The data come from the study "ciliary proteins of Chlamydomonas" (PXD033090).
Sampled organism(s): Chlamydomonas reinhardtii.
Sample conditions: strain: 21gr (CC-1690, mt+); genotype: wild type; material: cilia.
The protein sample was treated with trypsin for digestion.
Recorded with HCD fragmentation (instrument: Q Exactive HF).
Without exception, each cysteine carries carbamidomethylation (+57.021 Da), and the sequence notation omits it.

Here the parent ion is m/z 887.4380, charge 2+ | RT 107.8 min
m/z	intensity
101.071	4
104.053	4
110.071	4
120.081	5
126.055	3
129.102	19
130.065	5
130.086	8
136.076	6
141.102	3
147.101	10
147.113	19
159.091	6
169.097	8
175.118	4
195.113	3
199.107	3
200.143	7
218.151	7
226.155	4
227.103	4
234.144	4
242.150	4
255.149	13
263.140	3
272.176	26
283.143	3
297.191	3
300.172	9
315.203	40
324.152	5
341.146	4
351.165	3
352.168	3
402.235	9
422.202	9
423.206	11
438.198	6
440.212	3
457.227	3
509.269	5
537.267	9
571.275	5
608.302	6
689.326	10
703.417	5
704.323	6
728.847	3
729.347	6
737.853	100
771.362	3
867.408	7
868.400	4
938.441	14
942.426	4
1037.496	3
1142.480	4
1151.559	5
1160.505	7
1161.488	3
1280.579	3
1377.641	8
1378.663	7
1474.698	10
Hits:
  WLPPENVAYGNMSPAK (very strong)
Mods: none | Elemental formula: C81H120N20O23S | Calculated mass: 1772.8556 Da | Share of listed intensity explained: 70% | Bond coverage: 11 of 15 | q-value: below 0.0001 | Protein: Cilia- and flagella-associated protein 69 ARM repeats domain-containing protein (CHLRE_03g168200v5, A0A2K3DWV9) | Species: Chlamydomonas reinhardtii
Peak annotations: 737.853 -> y14^2; 315.203 -> y3; 272.176 -> a2; 147.113 -> y1; 129.102 -> y1-18; 938.441 -> y9; 689.326 -> y13^2; 1474.698 -> y14; 402.235 -> y4; 300.172 -> b2; 537.267 -> int PPENV; 130.086 -> y1-17; 1377.641 -> y13; 169.097 -> int PA; 867.408 -> y8; 218.151 -> y2; 159.091 -> immonium W; 608.302 -> int PPENVA; 438.198 -> int PPEN; 729.347 -> y14-17^2; 136.076 -> immonium Y; 1151.559 -> y11; 227.103 -> int PE; 104.053 -> immonium M; 341.146 -> int PEN; 141.102 -> int PA-28; 297.191 -> y3-18; 1280.579 -> y12; 195.113 -> int PP; 199.107 -> int PE-28; 440.212 -> int PENV; 1037.496 -> y10; 728.847 -> y14-18^2